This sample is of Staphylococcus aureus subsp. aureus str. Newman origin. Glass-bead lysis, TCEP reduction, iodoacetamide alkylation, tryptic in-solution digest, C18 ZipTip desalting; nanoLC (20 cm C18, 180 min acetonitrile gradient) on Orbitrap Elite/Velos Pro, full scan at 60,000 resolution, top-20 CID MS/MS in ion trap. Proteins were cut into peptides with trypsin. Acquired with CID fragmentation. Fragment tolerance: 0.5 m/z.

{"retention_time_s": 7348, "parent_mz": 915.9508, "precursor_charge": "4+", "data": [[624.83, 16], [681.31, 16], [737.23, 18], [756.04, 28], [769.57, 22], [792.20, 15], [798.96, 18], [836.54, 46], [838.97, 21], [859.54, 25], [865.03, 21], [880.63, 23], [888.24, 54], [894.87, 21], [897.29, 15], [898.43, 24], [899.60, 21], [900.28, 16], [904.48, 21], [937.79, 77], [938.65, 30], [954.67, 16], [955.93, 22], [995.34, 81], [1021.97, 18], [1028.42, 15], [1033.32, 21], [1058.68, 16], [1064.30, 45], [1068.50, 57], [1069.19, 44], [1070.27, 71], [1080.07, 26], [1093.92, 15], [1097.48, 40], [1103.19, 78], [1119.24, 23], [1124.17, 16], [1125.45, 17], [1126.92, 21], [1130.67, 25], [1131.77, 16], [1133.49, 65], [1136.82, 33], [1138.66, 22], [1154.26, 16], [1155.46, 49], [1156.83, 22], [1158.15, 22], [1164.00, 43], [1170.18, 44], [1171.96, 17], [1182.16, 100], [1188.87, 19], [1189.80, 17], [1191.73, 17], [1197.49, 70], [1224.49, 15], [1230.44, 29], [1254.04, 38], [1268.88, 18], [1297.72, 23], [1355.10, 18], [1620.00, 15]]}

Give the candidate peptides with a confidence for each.
#1 SIEAHPNATVQFNHEVVDFEQLSNGQWEVTVK[Label:13C(6)15N(2)]: confident

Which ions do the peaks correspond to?
769.57 y6, 954.67 y8, 1155.46 y10, 1268.88 y11, 1126.92 y19^2+, 888.24 b16^2+, 937.79 b17^2+, 995.34 b18^2+, 1133.49 b20^2+, 756.04 b20^3+, 1197.49 b21^2+, 1254.04 b22^2+, 1070.27 b28^3+, 1103.19 b29^3+, 1136.82 b30^3+, 1138.66 y10-NH3, 904.48 b9-NH3, 1124.17 b20-H2O^2+, 1068.50 y9 or b19^2+

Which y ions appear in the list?
y6, y8, y10, y11 and y19.